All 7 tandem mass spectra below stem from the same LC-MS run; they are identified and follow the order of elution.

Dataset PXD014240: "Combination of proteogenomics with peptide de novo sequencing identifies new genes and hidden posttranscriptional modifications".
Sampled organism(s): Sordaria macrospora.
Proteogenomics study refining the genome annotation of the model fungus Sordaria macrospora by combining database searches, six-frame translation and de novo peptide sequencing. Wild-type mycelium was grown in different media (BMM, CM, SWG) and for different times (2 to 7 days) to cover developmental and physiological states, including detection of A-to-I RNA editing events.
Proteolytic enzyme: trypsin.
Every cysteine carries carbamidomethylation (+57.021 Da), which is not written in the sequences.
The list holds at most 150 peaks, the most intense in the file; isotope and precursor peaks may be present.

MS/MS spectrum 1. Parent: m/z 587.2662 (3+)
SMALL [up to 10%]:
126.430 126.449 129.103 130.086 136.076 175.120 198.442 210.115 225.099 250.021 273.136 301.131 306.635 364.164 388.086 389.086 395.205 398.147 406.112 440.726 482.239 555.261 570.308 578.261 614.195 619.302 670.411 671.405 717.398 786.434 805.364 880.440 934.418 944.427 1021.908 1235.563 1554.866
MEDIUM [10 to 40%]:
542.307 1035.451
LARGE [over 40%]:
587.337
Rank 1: HYSHSLTEGEHSYGR (99%)
Elemental formula: C75H106N24O26
Theoretical neutral mass: 1758.7710 Da
Error: +3.3 ppm
Protein match: Uncharacterized protein (SMACR_01679, A0A8S9A5I9)
Residues: 61-75
Peak assignments:
immonium Y: 136.076
y1: 175.120
internal SH: 225.099
a2: 273.136
b2: 301.131
b5^2: 306.635
y3: 395.205
y4: 482.239
y5: 619.302
y7: 805.364
y8: 934.418
y9: 1035.451
y11: 1235.563

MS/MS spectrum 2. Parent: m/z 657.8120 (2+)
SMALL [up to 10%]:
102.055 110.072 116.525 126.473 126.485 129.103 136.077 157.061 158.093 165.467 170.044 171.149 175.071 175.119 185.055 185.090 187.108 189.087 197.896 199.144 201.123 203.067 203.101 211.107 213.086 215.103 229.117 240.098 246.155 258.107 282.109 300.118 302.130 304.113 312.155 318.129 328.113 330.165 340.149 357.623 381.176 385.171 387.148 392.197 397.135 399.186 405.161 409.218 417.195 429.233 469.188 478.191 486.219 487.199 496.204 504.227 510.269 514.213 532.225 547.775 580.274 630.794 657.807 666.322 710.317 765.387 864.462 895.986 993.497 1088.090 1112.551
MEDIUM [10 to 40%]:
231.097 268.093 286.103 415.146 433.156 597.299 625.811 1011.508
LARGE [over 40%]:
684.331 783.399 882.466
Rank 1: DSTEVVSSTYAR (99%)
Elemental formula: C54H87N15O23
Theoretical neutral mass: 1313.6099 Da
Error: -0.4 ppm
Protein match: Nicotinamide-nucleotide adenylyltransferase (SMACR_08788, A0A8S8ZFN5)
Residues: 351-362
Peak assignments:
immonium E: 102.055
immonium Y: 136.077
y1-NH3: 158.093
internal VV-CO: 171.149
a2: 175.071
y1: 175.119
b2-H2O: 185.055
internal VS: 187.108
internal ST: 189.087
internal VV: 199.144
internal EV-CO: 201.123
b2: 203.067
internal TE-CO: 203.101
internal EV-H2O: 211.107
internal TE-H2O: 213.086
internal EV: 229.117
internal TE: 231.097
y2: 246.155
b3-H2O: 286.103
internal STE-H2O: 300.118
b3: 304.113
internal TEV-H2O: 312.155
internal STE: 318.129
internal TEV: 330.165
a4: 405.161
y3: 409.218
b4-H2O: 415.146
internal STEV: 417.195
internal TEVV: 429.233
b4: 433.156
a5: 504.227
y4: 510.269
b5-H2O: 514.213
b5: 532.225
y10-H2O^2: 547.775
y5-NH3: 580.274
y5: 597.299
parent^2: 657.807
y6-H2O: 666.322
y6: 684.331
y7-H2O: 765.387
y7: 783.399
y8-H2O: 864.462
y8: 882.466
y9-H2O: 993.497
y9: 1011.508
y10: 1112.551

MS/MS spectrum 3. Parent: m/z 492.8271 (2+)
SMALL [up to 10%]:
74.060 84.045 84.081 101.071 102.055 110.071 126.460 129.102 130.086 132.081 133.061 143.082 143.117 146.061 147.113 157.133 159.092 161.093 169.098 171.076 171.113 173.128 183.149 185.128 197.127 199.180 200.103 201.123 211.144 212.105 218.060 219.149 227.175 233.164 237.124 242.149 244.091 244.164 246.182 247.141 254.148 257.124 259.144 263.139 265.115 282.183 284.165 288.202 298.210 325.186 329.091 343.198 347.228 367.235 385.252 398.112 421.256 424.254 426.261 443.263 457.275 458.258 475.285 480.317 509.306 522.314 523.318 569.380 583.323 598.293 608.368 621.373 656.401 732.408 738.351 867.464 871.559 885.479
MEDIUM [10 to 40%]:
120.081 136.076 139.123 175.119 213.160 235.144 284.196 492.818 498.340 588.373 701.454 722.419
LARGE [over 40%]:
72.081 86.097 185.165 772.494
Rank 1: LVAILQTVK (99%)
Elemental formula: C46H85N11O12
Theoretical neutral mass: 983.6379 Da
Error: +1.8 ppm
Protein match: Uncharacterized protein (SMACR_08388, A0A8S8ZSR2)
Residues: 621-629
Peak assignments:
immonium V: 72.081
immonium T: 74.060
immonium Q-NH3: 84.045
immonium K-NH3: 84.081
immonium L/I: 86.097
immonium Q: 101.071
y1-H2O: 129.102
y1-NH3: 130.086
internal VA-CO: 143.117
y1: 147.113
internal AI-CO: 157.133
internal VA: 171.113
internal TV-CO: 173.128
internal AI: 185.128
a2: 185.165
internal IL-CO: 199.180
internal TV: 201.123
b2: 213.160
internal IL: 227.175
internal LQ: 242.149
y2: 246.182
b3: 284.196
internal AIL: 298.210
internal LQT-H2O: 325.186
internal LQT: 343.198
y3: 347.228
y4-H2O: 457.275
y4-NH3: 458.258
y4: 475.285
y5: 588.373
y6: 701.454
y7: 772.494
y8: 871.559

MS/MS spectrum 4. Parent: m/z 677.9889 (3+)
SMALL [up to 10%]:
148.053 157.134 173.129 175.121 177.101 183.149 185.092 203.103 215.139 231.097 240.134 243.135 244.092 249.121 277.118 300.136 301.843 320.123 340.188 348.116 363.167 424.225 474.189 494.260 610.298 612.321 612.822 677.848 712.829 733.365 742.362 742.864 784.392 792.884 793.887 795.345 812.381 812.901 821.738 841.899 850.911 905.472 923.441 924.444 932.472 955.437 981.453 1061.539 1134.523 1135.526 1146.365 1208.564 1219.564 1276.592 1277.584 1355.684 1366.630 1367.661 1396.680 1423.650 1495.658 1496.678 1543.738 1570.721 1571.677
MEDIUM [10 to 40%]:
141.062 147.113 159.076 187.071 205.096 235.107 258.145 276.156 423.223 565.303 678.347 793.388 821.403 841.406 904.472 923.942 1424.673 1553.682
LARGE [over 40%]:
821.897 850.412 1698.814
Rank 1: ADFGGTEMYRPLEAAFEK (99%)
Elemental formula: C91H134N22O29S
Theoretical neutral mass: 2030.9408 Da
Error: +2.0 ppm
Protein match: Uncharacterized protein (SMACR_00261, A0A8S9A432)
Residues: 371-388
Peak assignments:
y1: 147.113
a2: 159.076
internal FG-CO: 177.101
b2: 187.071
internal TE-CO: 203.103
internal FG: 205.096
internal LE-CO: 215.139
internal TE: 231.097
internal LE: 243.135
internal FE-CO: 249.121
y2-H2O: 258.145
y2: 276.156
internal FE: 277.118
internal DFG: 320.123
internal PLE: 340.188
internal FGGT: 363.167
y3: 423.223
y3 isotope: 424.225
y4: 494.260
y5: 565.303
y10^2: 612.321
y12-H2O^2: 733.365
y12^2: 742.362
y13-NH3^2: 784.392
y13^2: 792.884
y14-H2O^2: 812.381
y14-NH3^2: 812.901
y14^2: 821.403
y15-NH3^2: 841.406
y8: 904.472
y8 isotope: 905.472
y16^2: 923.441
y15: 1698.814

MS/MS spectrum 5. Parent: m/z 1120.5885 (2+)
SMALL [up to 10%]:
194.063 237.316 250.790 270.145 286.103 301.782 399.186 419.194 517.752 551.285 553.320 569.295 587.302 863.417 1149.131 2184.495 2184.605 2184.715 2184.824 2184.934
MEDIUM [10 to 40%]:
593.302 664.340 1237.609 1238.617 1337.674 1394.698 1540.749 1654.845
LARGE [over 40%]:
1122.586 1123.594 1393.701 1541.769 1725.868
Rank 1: ESSLVAIFGVDPITFAPYASR (90%)
Elemental formula: C104H158N24O31
Theoretical neutral mass: 2239.1525 Da
Error: +4.4 ppm
Protein match: AMP-dependent synthetase/ligase domain-containing protein (SMACR_02381, A0A8S8ZQL4)
Residues: 586-606
Peak assignments:
b3-H2O: 286.103
b4-H2O: 399.186
b6-H2O: 569.295
b6: 587.302
y5: 593.302
y6: 664.340
y10: 1122.586
y10 isotope: 1123.594
y11: 1237.609
y11 isotope: 1238.617
y13: 1393.701
y13 isotope: 1394.698
y14: 1540.749

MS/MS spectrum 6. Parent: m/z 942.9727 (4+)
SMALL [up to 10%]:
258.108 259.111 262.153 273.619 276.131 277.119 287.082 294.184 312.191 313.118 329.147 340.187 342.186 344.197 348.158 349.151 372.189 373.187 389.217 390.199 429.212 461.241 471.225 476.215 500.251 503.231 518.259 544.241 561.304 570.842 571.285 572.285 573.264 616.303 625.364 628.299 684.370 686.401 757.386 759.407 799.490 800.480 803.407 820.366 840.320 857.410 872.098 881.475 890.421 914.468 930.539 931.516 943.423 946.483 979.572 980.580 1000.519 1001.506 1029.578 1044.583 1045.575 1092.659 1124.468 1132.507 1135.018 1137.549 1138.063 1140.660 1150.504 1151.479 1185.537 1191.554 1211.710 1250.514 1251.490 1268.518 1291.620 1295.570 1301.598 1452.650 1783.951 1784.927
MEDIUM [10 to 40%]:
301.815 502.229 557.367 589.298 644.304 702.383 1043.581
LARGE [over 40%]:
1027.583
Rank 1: EFIQAIGSCGSYLDGGTNVPFQEAAIPM(ox)LEPTLVK (90%)
Elemental formula: C168H262N40O54S2
Theoretical neutral mass: 3767.8427 Da
Error: +5.0 ppm
Protein match: Aminotransferase class I/classII large domain-containing protein (SMACR_07234, A0A8S8ZL35)
Residues: 323-357
Peak assignments:
b2: 277.119
internal PTL: 312.191
internal QEA: 329.147
internal LEP: 340.187
internal VPF: 344.197
b3-H2O: 372.189
internal PFQ: 373.187
internal FIQ: 389.217
b3: 390.199
internal FQEA: 476.215
b4-H2O: 500.251
internal PFQE: 502.229
internal PFQE isotope: 503.231
b4: 518.259
y5: 557.367
a5: 561.304
b5-H2O: 571.285
b5-H2O isotope: 572.285
internal PFQEA: 573.264
b5: 589.298
internal PFQEAA: 644.304
b6-H2O: 684.370
y6: 686.401
b6: 702.383
b7: 759.407
y7: 799.490
y9: 1043.581
y9 isotope: 1044.583
y10-CH4SO: 1092.659
b11-H2O: 1132.507
b11: 1150.504
b12-H2O: 1295.570

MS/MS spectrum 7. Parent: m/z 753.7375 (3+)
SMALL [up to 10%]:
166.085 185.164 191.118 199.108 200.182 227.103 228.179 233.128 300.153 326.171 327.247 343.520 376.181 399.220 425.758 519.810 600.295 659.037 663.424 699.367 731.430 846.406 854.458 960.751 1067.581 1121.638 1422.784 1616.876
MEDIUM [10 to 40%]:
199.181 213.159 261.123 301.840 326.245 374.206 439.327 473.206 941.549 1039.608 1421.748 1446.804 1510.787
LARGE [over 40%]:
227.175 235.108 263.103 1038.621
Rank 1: DFLPYLPEVM(ox)PPLLELASAK (90%)
Elemental formula: C107H167N21O30S
Theoretical neutral mass: 2258.1908 Da
Error: -0.1 ppm
Protein match: Importin N-terminal domain-containing protein (SMACR_03526, A0A8S9A677)
Residues: 620-639
Peak assignments:
a2: 235.108
b2: 263.103
internal PEV: 326.171
internal LPY: 374.206
b3: 376.181
internal PEVM(ox): 473.206
y10^2: 519.810
internal PYLPEV: 699.367
y7: 731.430
y9: 941.549
y10: 1038.621
b13-H2O: 1510.787